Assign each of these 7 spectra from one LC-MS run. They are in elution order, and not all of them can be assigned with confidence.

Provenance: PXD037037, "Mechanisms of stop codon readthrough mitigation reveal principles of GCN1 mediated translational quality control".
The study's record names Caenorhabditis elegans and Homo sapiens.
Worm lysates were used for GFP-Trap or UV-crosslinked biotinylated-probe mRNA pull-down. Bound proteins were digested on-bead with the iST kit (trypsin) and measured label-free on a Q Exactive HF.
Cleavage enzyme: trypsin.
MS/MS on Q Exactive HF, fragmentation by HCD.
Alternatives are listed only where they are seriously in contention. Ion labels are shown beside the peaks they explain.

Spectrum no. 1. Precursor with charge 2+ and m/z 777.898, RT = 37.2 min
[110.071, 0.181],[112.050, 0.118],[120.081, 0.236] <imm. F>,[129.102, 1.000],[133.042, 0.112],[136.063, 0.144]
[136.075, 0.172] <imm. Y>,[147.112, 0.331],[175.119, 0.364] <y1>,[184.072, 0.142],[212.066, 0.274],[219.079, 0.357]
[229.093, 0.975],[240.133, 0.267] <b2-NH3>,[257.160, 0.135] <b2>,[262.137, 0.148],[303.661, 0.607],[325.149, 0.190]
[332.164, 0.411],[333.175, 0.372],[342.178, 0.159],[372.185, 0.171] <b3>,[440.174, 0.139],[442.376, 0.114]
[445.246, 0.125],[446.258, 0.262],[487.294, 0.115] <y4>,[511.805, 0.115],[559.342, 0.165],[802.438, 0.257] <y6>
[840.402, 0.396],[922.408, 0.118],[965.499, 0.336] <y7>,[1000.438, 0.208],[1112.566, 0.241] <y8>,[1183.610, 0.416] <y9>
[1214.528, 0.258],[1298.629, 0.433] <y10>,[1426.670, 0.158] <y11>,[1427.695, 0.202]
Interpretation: KQDAFYK[Carboxymethyl]EQLAR 0.75

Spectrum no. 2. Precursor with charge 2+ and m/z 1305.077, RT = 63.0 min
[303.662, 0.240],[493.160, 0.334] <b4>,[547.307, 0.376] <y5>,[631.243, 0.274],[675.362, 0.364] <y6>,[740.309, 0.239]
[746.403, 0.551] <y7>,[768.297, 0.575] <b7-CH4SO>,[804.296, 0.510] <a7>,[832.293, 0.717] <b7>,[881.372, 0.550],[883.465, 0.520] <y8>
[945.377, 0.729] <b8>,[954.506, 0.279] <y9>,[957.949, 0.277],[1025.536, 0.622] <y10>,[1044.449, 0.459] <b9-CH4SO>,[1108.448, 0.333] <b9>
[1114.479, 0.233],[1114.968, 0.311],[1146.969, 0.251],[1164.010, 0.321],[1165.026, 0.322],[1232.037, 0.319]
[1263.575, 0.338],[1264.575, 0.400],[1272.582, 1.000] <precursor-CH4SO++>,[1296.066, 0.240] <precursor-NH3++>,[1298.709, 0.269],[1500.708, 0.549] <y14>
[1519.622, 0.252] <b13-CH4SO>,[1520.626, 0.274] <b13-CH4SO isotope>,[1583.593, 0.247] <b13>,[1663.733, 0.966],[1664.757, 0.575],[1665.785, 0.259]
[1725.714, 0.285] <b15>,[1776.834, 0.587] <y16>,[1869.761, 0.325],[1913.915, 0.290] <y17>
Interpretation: SEM[Oxidation]EMAHLYSLC[Carbamidomethyl]DAAHAQTEVAK via the M+1 peak 0.95
PTMs: oxidation on M3 and carbamidomethylation on C12; Formula: C108H170N30O39S3; Bond coverage: 11 of 22; Stretches of unproven order: S1-E4, M5-A6, S10-D13, T19-K23

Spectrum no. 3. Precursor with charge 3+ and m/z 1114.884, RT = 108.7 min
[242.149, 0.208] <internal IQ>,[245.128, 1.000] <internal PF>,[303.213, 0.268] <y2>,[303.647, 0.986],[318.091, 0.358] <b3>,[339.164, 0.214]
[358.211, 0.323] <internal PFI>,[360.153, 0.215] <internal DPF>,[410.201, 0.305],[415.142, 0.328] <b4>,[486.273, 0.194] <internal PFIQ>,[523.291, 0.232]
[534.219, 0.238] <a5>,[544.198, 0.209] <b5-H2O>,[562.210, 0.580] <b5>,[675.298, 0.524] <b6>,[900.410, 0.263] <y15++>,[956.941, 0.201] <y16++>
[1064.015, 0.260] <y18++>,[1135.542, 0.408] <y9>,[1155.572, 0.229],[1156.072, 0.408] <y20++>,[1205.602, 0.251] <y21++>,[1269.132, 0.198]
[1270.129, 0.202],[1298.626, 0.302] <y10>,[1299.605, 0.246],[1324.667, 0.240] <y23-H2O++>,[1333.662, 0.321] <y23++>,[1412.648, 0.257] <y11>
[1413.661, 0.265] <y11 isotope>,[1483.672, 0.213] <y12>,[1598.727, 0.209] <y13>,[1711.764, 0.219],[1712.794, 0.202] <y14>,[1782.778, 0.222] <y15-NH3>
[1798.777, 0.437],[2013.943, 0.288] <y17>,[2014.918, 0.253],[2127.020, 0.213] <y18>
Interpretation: SDDPFIQQVALLTLSNN[Deamidated]ANYSC[Carbamidomethyl]NQETIRK via the M+2 peak 0.65; alternatively SDDPFIQQVALLTLSN[Deamidated]NANYSC[Carbamidomethyl]NQETIRK via the M+2 peak 0.10; alternatively SDDPFIQQVALLTLSNNANYSC[Carbamidomethyl]NQETIRK via the M+3 peak 0.10
Either deamidation, or the instrument picked a heavier isotope.

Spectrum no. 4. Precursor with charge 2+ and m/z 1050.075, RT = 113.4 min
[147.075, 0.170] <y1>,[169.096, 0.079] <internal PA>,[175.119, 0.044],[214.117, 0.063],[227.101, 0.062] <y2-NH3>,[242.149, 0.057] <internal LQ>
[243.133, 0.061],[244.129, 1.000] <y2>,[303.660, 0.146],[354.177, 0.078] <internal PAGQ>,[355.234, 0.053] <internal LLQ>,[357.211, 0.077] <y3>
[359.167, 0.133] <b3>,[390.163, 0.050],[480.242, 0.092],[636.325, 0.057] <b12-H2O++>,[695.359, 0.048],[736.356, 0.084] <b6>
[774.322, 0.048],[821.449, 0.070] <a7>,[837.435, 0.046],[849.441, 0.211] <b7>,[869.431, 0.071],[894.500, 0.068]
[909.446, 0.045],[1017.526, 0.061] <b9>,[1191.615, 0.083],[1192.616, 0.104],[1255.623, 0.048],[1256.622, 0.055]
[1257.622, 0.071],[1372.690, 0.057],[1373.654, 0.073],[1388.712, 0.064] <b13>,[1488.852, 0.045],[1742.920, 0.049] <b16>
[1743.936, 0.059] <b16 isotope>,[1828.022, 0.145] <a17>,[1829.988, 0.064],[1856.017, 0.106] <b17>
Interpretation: SRN[Deamidated]ITYLPAGQSVLLQLPQ 0.45; alternatively SR[Deamidated]NITYLPAGQSVLLQLPQ 0.35
Same sequence; the site is what is uncertain.

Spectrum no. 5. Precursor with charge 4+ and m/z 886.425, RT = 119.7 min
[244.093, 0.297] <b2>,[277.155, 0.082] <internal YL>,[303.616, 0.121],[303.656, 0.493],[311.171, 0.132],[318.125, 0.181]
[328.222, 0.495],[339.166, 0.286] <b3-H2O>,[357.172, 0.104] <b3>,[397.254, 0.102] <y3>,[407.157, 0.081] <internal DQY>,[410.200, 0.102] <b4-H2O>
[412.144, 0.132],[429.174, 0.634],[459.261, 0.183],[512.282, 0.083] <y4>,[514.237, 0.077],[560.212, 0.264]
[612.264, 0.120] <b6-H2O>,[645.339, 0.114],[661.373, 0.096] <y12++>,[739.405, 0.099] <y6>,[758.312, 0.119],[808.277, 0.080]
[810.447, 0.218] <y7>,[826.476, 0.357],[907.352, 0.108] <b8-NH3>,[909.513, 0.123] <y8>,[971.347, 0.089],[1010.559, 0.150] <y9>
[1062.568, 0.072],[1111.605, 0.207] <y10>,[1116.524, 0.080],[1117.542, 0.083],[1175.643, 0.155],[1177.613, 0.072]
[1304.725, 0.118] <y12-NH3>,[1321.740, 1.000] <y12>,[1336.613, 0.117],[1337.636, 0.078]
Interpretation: ENLASDMYLISQM[Oxidation]DSDQYVPITTVANLDHIK via the M+2 peak 0.65; alternatively ENLASDM[Oxidation]YLISQMDSDQYVPITTVANLDHIK via the M+2 peak 0.20
Same sequence; the site is what is uncertain.

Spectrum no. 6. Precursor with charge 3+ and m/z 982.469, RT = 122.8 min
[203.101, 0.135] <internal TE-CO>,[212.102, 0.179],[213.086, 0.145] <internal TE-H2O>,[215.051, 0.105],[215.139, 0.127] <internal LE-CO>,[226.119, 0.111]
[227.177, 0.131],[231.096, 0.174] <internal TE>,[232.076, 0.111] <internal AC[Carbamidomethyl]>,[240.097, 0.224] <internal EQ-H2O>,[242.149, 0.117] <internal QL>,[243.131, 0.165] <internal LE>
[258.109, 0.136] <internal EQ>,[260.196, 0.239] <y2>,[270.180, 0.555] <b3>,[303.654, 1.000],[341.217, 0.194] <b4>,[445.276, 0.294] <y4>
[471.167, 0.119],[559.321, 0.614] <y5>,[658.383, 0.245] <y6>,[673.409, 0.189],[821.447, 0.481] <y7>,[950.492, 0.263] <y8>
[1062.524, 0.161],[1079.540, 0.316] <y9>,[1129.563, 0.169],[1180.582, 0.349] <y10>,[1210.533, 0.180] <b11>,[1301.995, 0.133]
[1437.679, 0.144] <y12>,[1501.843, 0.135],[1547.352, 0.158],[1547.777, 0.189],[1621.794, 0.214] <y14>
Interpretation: GVLAC[Carbamidomethyl]LDGYM[Oxidation]NIALEQTEEYVNGQLK via the M+1 peak 0.90; alternatively GVLAC[Carbamidomethyl]LDGYM[Oxidation]N[Deamidated]IALEQTEEYVNGQLK 0.10
Either deamidation, or the instrument picked a heavier isotope.
PTMs: carbamidomethylation on C5 and oxidation on M10; Formula: C127H202N32O44S2; Bond coverage: 13 of 25; Stretches of unproven order: G1-L3, C5-N11, A13-L14, E15-Q16, G23-Q24, L25-K26

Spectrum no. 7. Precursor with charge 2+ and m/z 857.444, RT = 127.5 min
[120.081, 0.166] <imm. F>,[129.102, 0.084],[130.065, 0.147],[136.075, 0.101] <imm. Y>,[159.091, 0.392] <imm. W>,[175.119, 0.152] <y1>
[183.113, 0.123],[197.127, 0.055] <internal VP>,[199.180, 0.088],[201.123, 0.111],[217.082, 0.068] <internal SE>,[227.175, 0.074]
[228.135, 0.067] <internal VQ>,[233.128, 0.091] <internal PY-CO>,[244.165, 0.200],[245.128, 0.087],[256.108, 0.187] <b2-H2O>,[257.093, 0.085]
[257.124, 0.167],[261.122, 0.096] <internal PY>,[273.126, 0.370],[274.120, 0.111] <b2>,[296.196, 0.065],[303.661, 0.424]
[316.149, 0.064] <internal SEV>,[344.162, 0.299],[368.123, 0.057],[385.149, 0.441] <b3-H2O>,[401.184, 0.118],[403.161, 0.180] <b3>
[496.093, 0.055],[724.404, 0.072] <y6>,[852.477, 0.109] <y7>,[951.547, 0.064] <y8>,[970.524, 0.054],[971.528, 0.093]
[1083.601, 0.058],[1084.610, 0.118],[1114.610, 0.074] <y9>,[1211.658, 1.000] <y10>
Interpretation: WSEVPYVQAFFALR via the M+1 peak 0.99
PTMs: none; Formula: C84H117N19O20; Bond coverage: 8 of 13; Stretches of unproven order: W1-S2, A9-L13